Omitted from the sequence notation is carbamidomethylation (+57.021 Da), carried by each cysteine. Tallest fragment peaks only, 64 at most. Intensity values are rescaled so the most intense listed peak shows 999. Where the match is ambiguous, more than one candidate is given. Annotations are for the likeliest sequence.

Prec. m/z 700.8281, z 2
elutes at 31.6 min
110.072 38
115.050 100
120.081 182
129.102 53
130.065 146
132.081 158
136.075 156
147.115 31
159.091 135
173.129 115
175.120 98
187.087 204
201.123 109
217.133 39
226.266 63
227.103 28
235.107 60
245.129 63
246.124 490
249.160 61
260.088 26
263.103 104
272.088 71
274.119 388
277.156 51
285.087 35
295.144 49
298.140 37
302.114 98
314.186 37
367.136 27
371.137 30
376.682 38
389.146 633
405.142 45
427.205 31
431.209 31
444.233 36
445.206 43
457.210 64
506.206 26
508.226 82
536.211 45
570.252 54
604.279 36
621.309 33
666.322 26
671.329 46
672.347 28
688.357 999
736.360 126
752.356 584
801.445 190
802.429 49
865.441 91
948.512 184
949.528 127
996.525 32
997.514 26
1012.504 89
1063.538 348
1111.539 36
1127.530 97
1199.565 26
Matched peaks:
m/z 120.08: imm(F)
m/z 159.09: imm(W)
m/z 175.12: y1
m/z 246.12: a2
m/z 274.12: b2
m/z 371.14: b3-H2O
m/z 376.68: y5^2
m/z 389.15: b3
m/z 431.21: internal PFW
m/z 444.23: y3-CH4SO
m/z 536.21: b4
m/z 688.36: y5-CH4SO
m/z 752.36: y5
m/z 801.45: y6-CH4SO
m/z 865.44: y6
m/z 948.51: y7-CH4SO
m/z 1012.50: y7
m/z 1063.54: y8-CH4SO
m/z 1127.53: y8
Plausible peptides:
1. SWDFLPFWM(ox)R 99%
Modified residues: oxidation on M9
Formula: C69H89N15O15S
Theoretical neutral mass: 1399.6383 Da
Error: +2.4 ppm
Share of listed intensity explained: 62%
Bond coverage: 5 of 9
Precursor neutral mass: 1399.642 Da
Stretches of unproven order: S1-W2, P6-M9

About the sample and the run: Enzymatic digestion was performed using trypsin. Note that the instrument was Orbitrap Exploris 480.